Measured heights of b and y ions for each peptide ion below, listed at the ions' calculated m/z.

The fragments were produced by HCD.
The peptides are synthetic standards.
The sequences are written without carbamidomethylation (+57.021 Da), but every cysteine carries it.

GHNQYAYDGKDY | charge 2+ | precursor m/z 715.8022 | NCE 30
```text
182.081 : 20 y1
195.088 : 100 b2
297.108 : 9 y2
309.131 : 23 b3
416.180 : 14 y7(2+)
425.203 : 14 y3
437.189 : 26 b4
482.225 : 29 y4
597.251 : 24 y5
600.253 : 20 b5
625.265 : 48 b11(2+)
671.290 : 26 b6
760.315 : 18 y6
831.352 : 23 y7
834.353 : 13 b7
949.380 : 21 b8
994.415 : 15 y8
1122.474 : 12 y9
1236.517 : 25 y10
```

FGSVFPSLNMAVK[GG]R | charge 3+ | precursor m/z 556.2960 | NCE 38
```text
175.119 : 39 y1
205.097 : 36 b2
292.129 : 26 b3
294.185 : 5 y4(2+)
391.198 : 9 b4
417.257 : 35 y2
516.325 : 57 y3
538.266 : 9 b5
565.311 : 18 y9(2+)
587.362 : 100 y4
638.845 : 5 y10(2+)
688.379 : 3 y11(2+)
718.403 : 57 y5
722.351 : 3 b7
832.446 : 81 y6
945.530 : 17 y7
1032.562 : 28 y8
1129.615 : 42 y9
```

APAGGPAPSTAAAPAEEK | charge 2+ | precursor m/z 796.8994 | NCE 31
```text
147.113 : 36 y1
169.097 : 50 b2
240.134 : 40 b3
276.155 : 19 y2
297.156 : 28 b4
354.177 : 37 b5
451.230 : 30 b6
522.267 : 32 b7
536.269 : 22 y11(2+)
573.288 : 100 y5
620.314 : 10 y13(2+)
644.325 : 25 y6
715.362 : 29 y7
761.381 : 45 y17(2+)
786.399 : 19 y8
949.474 : 21 b12
1020.511 : 34 b13
1071.532 : 85 y11
1239.622 : 23 y13
1296.643 : 12 y14
```

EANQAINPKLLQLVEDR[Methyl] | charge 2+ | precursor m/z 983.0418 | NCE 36
```text
189.135 : 39 y1
201.087 : 7 b2
304.162 : 19 y2
315.130 : 10 b3
433.204 : 8 y3
443.188 : 17 b4
514.226 : 34 b5
532.273 : 9 y4
564.343 : 2 y9(2+)
612.869 : 15 y10(2+)
627.310 : 7 b6
645.357 : 11 y5
669.891 : 4 y11(2+)
761.951 : 2 y13(2+)
773.415 : 19 y6
883.002 : 3 y15(2+)
886.499 : 34 y7
999.583 : 33 y8
1127.678 : 13 y9
1224.731 : 100 y10
1338.774 : 69 y11
1451.858 : 23 y12
1522.895 : 10 y13
```

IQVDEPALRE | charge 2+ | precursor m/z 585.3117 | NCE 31
```text
148.060 : 10 y1
242.150 : 70 b2
293.171 : 4 y5(2+)
304.162 : 4 y2
341.218 : 7 b3
417.246 : 2 y3
456.245 : 1 b4
488.283 : 2 y4
528.770 : 4 y9(2+)
585.336 : 80 y5
714.378 : 25 y6
829.405 : 48 y7
928.473 : 100 y8
1056.532 : 6 y9
```

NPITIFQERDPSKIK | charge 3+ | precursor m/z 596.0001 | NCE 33
```text
147.113 : 25 y1
212.103 : 12 b2
260.197 : 18 y2
325.187 : 23 b3
344.205 : 2 y6(2+)
388.292 : 3 y3
422.256 : 4 y7(2+)
475.324 : 1 y4
486.777 : 3 y8(2+)
550.807 : 13 y9(2+)
572.377 : 49 y5
624.341 : 92 y10(2+)
680.883 : 36 y11(2+)
687.404 : 2 y6
731.407 : 100 y12(2+)
787.949 : 25 y13(2+)
836.475 : 3 y14(2+)
843.505 : 2 y7
972.547 : 2 y8
1100.606 : 3 y9
1214.616 : 2 b10
1247.674 : 2 y10
```

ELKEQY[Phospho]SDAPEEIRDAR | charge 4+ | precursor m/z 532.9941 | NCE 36
```text
175.119 : 19 y1
243.134 : 2 b2
246.156 : 100 y2
315.688 : 15 y5(2+)
329.174 : 23 y8(3+)
361.183 : 3 y3
380.209 : 10 y6(2+)
444.730 : 20 y7(2+)
493.257 : 90 y8(2+)
500.271 : 3 b4
528.775 : 61 y9(2+)
586.289 : 29 y10(2+)
628.330 : 3 b5
629.614 : 7 y15(3+)
629.805 : 24 y11(2+)
751.320 : 9 y12(2+)
806.843 : 3 b13(2+)
```

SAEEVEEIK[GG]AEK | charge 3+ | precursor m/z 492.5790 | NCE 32
```text
147.113 : 46 y1
159.076 : 80 b2
276.155 : 18 y2
288.119 : 23 b3
295.169 : 4 y4(2+)
347.193 : 63 y3
351.711 : 8 y5(2+)
416.232 : 1 y6(2+)
417.162 : 34 b4
480.753 : 4 y7(2+)
516.230 : 13 b5
530.288 : 7 y8(2+)
589.330 : 100 y4
645.273 : 6 b6
694.849 : 1 y11(2+)
702.414 : 48 y5
774.315 : 3 b7
831.457 : 49 y6
960.500 : 51 y7
1059.568 : 20 y8
1188.611 : 3 y9
```

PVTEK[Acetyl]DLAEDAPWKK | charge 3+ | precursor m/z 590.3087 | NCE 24
```text
147.113 : 3 y1
197.128 : 15 b2
275.208 : 2 y2
279.674 : 3 y4(2+)
298.176 : 2 b3
299.166 : 1 b5(2+)
315.192 : 10 y5(2+)
356.679 : 7 b6(2+)
372.706 : 4 y6(2+)
413.221 : 7 b7(2+)
427.219 : 2 b4
437.227 : 6 y7(2+)
448.740 : 5 b8(2+)
472.745 : 8 y8(2+)
513.261 : 2 b9(2+)
529.287 : 8 y9(2+)
558.340 : 14 y4
570.775 : 2 b10(2+)
586.801 : 2 y10(2+)
597.324 : 3 b5
606.293 : 1 b11(2+)
629.377 : 8 y5
671.854 : 8 y11(2+)
712.351 : 27 b6
736.375 : 6 y12(2+)
744.404 : 15 y6
786.899 : 100 y13(2+)
825.435 : 14 b7
836.433 : 16 y14(2+)
873.446 : 18 y7
896.472 : 7 b8
944.484 : 12 y8
1025.515 : 1 b9
1057.568 : 2 y9
1140.542 : 4 b10
1172.595 : 1 y10
1211.579 : 2 b11
```

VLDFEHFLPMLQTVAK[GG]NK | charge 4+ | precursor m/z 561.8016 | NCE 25
```text
213.160 : 32 b2
261.156 : 11 y2
337.203 : 6 y5(2+)
387.727 : 7 y6(2+)
451.756 : 11 y7(2+)
501.258 : 12 b8(2+)
503.294 : 23 y3
549.785 : 38 b9(2+)
574.331 : 100 y4
615.305 : 28 b10(2+)
622.345 : 17 y10(2+)
671.847 : 16 b11(2+)
673.399 : 48 y5
678.016 : 24 y16(3+)
715.710 : 12 y17(3+)
774.447 : 75 y6
786.400 : 9 b13(2+)
885.472 : 12 y14(2+)
902.505 : 19 y7
1001.509 : 41 b8
1229.602 : 25 b10
1342.686 : 6 b11
```